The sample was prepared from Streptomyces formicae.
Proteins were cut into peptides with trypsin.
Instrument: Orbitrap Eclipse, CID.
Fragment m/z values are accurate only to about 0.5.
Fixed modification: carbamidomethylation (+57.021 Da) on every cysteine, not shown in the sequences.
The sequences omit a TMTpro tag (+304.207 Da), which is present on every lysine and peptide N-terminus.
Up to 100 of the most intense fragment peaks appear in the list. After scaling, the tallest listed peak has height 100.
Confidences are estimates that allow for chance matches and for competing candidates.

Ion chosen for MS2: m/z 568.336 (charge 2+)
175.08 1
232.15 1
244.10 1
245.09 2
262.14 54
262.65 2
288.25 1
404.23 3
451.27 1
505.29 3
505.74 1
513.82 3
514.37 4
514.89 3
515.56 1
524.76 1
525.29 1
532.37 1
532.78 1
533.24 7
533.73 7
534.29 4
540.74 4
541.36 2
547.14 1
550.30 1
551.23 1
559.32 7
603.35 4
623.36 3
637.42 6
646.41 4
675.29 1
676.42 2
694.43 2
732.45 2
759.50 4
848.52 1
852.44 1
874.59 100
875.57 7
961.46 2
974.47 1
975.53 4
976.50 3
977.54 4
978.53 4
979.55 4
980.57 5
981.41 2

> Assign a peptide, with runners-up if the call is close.
1. VEILDSR | 99%

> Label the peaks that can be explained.
- y1 +R, 175.08
- y2 +S, 262.14
- y5 +ILD, 603.35
- b1 +V, 404.23
- b2 +E, 533.24
- b3 +I, 646.41
- b4 +L, 759.50
- b5 +D, 874.59
- b6 +S, 961.46
- y2-NH3, 245.09
- a2, 505.29
- parent-H2O 2+, 559.32
- b5 isotope, 875.57

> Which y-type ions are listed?
y1, y2 and y5.